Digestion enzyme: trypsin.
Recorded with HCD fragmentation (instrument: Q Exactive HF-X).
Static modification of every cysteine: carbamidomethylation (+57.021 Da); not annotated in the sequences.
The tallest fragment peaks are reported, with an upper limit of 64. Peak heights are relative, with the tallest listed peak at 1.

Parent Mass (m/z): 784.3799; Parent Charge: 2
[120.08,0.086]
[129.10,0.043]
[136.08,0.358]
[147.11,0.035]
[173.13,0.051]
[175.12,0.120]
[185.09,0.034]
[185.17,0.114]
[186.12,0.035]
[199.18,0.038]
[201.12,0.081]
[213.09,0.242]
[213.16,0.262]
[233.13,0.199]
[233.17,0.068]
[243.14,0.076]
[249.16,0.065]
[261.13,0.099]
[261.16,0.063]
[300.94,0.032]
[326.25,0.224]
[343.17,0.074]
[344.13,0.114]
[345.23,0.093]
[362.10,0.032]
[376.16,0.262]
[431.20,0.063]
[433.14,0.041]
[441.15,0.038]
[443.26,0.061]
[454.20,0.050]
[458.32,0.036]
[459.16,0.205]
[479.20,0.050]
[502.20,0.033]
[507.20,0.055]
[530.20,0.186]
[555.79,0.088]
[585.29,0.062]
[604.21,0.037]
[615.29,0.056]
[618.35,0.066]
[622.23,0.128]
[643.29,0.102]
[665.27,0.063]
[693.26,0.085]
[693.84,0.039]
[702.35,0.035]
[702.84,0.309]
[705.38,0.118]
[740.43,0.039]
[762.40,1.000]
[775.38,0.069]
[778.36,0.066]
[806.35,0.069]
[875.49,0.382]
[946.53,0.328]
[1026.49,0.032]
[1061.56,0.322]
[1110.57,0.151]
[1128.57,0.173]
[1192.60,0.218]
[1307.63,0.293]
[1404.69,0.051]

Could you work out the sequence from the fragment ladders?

Charge 2+ and m/z 784.3799 put the neutral mass of the precursor at 1566.745 Da.

y series, read from the C-terminus, starting from water plus a proton (19.018):
y1 175.12: +156.10 = R
y3 345.23: +170.11 = a gap that may be A + V, or G + L/I (this step gives no order)
y4 458.32: +113.09 = L/I
y5 618.35: +160.03 = C(+57.02)
y6 705.38: +87.03 = S
y7 762.40: +57.02 = G
y8 875.49: +113.09 = L/I
y9 946.53: +71.04 = A
y10 1061.56: +115.03 = D
y11 1192.60: +131.04 = M
y12 1307.63: +115.03 = D
y13 1404.69: +97.06 = P
Step from the last y ion to MH+: 163.06 = Y

b series, N-terminal residue first, counted from a proton (1.007):
b2 261.13: +260.12 = a gap that may be L/I + M(+15.99), or P + Y (this step gives no order)
b3 376.16: +115.03 = D
b4 507.20: +131.04 = M
b5 622.23: +115.03 = D
b6 693.26: +71.03 = A
b7 806.35: +113.09 = L/I

These steps get as far as YPDMDALGSCL<gap 170.11>R, leaving the gaps open. Leu and Ile weigh the same, so both are written L.

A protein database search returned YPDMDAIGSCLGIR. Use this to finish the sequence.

GI accounts for the 170.11 gap (calc. 170.106).
Calculated mass 1566.717 Da; observed 1566.745 Da.

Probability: 0.99
Explained peaks: 762.40 [y7]; 875.49 [y8]; 136.08 [Y immonium]; 946.53 [y9]; 1061.56 [y10]; 702.84 [y13^2]; 1307.63 [y12]; 376.16 [b3]; 213.09 [PD internal]; 1192.60 [y11]; 459.16 [PDMD internal]; 233.13 [a2]; 530.20 [PDMDA internal]; 622.23 [b5]; 175.12 [y1]; 705.38 [y6]; 344.13 [PDM internal]; 643.29 [PDMDAI internal]; 261.13 [b2]; 345.23 [y3]; 693.26 [b6]; 806.35 [b7]; 775.38 [p-H2O^2]; 778.36 [a7]; 618.35 [y5]; 665.27 [a6]; 507.20 [b4]; 1404.69 [y13]; 479.20 [a4]; 433.14 [DMDA internal]; 693.84 [y13-H2O^2]; 604.21 [b5-H2O]; 458.32 [y4]; 185.09 [PD-CO internal]